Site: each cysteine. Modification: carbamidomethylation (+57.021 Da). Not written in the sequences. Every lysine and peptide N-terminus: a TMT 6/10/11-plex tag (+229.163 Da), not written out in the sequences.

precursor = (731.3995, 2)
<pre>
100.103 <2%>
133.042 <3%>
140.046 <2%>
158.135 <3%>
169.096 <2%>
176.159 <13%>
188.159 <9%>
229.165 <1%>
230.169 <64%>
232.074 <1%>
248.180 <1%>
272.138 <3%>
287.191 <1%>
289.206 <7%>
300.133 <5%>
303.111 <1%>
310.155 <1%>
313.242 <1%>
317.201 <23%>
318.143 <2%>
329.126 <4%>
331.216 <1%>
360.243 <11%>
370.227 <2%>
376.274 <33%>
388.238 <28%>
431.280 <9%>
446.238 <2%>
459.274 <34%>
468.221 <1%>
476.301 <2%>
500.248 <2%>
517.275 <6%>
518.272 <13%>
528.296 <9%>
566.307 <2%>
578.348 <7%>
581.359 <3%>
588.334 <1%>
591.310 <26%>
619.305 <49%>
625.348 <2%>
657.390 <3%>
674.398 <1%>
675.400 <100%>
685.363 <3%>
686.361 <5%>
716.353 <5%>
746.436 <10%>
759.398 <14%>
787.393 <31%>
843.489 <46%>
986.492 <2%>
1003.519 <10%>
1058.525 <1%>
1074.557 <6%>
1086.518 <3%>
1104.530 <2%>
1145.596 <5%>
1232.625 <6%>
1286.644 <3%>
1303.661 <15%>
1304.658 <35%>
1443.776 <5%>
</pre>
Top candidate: SAACPAPW[+15.9949]K, probable
Mods: oxidation on W8 | Elemental formula: C60[13C]8H106N14[15N]2O17S | Mass error: -0.5 ppm | Share of listed intensity explained: 78% | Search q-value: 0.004 | From protein: WAP domain-containing protein (NEMVEDRAFT_v1g113727, A7SCV5) | Species: Nematostella vectensis | Measured neutral mass: 1460.784 Da | Stretches of unproven order: none
Interpreted peaks:
immonium C(cam) 133.042
internal-PA 169.096
intact tag 230.169
internal-AC 232.074
internal-PW[+15.9949]-CO 272.138
a1 289.206
internal-PW[+15.9949] 300.133
internal-AAC 303.111
b1 317.201
internal-ACP 329.126
a2 360.243
b2-H2O 370.227
y1 376.274
b2 388.238
a3 431.280
b3 459.274
internal-PAPW[+15.9949] 468.221
y2 578.348
a4 591.310
b4 619.305
y3-H2O 657.390
y3 675.400
b5 716.353
y4 746.436
a6 759.398
b6 787.393
y5 843.489
y6-NH3 986.492
y6 1003.519
a8 1058.525
y7 1074.557
b8 1086.518
y8 1145.596

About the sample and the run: Species sampled: Nematostella vectensis. Recorded for this sample: material: decellularized mesoglea (extracellular matrix). enzyme=trypsin. The mass spectrometer used for acquisition was Q Exactive.